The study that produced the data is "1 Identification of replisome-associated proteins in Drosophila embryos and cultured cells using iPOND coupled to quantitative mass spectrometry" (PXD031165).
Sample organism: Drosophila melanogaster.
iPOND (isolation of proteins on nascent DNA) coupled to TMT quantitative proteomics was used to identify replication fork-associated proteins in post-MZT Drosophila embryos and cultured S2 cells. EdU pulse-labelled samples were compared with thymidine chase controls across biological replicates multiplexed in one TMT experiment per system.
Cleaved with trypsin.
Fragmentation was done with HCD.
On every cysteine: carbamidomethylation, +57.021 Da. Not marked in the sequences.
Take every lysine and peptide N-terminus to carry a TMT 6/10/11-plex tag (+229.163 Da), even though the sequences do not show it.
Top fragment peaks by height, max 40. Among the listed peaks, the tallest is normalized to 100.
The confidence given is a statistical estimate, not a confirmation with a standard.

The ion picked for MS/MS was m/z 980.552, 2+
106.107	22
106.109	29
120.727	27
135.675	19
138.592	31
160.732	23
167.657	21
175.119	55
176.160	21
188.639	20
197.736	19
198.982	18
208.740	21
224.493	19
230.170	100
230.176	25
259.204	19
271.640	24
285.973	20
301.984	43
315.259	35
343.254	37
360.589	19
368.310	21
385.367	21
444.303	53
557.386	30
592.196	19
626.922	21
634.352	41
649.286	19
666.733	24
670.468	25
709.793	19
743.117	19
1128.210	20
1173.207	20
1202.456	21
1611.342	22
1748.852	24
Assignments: 175.12 y1; 230.17 whole tag; 315.26 a1; 343.25 b1; 444.30 b2; 557.39 b3; 634.35 y6; 670.47 b4
Ranking: {"LTLLEQGLNDTSATVR": "90%"}
Mods: only the fixed ones; Formula: C81[13C]4H147N22[15N]O29; Monoisotopic mass: 1959.0840 Da; Explained intensity: 35%; Bonds covered: 6 of 15; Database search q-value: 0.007; Protein: Chromosome associated protein G, isoform F (Cap-G, A1Z987); Organism: Drosophila melanogaster; Neutral mass: 1959.089 Da